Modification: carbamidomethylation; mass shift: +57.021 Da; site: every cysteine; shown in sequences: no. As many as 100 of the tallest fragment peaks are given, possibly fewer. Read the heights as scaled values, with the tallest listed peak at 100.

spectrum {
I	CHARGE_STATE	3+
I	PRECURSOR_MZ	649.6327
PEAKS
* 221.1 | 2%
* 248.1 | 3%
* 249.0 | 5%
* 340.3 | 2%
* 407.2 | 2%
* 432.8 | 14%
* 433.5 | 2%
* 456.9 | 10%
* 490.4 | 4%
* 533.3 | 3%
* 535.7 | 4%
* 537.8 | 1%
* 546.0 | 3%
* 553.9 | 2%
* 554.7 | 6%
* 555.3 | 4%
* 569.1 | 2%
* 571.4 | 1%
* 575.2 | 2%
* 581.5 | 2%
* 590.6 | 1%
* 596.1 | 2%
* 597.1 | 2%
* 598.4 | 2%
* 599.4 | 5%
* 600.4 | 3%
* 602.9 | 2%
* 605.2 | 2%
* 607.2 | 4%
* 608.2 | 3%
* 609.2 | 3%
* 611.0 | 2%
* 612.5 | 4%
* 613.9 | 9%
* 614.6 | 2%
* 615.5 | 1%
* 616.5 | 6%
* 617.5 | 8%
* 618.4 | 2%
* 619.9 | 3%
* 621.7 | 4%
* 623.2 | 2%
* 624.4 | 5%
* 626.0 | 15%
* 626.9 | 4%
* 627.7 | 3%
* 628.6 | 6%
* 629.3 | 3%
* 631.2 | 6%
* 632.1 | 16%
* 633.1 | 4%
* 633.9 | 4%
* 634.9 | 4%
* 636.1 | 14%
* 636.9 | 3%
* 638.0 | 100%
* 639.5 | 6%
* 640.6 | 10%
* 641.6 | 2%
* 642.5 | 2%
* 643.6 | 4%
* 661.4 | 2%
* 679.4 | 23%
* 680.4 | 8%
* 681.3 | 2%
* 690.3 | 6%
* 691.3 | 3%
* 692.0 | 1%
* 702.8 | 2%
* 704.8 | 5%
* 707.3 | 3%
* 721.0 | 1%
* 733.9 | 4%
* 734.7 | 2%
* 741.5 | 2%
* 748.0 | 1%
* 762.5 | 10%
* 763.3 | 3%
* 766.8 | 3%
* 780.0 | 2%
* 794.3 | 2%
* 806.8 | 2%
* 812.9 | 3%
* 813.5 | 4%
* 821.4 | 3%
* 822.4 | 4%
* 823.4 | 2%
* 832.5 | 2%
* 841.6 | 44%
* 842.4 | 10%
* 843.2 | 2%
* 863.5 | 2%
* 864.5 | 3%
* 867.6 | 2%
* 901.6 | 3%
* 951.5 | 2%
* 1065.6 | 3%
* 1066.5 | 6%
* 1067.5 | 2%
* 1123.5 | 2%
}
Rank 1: QHGTGSGVDEDGKPGSSFGK
ID confidence: high
PTMs: none
Theoretical neutral mass: 1945.8766 Da
Mass error: -0.2 ppm
Backbone bonds with an ion: 10 of 19
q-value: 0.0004
Protein match: Uncharacterized protein (CHLRE_06g280050v5, A0A2K3DPK1)
Location: 1705-1724
Taxon: Chlamydomonas reinhardtii
Peaks accounted for: 248.1: b2-H2O+ | 432.8: y9++ | 490.4: y10++ | 554.7: y11++ | 612.5: y12++ | 626.0: b13-H2O++ | 679.4: y7+ | 680.4: y7+ M+1 | 690.3: y14++ | 707.3: b8-NH3+ | 733.9: y15++ | 762.5: y16++ | 812.9: y17++ | 841.6: y18++ | 864.5: y9+

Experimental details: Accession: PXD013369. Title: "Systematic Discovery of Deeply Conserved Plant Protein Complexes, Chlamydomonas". Species of origin: Chlamydomonas reinhardtii. Sample details: run type: fraction series; strain: UTEX 2337 (cell wall-less); material: whole cells; extract: nuclear extract (CelLytic PN kit); method: size exclusion fractionation (BioSep-SEC-s4000), Orbitrap Fusion; fraction: 27. Peptides were produced with trypsin as the protease. MS2 resolution: low (0.5 m/z tolerance).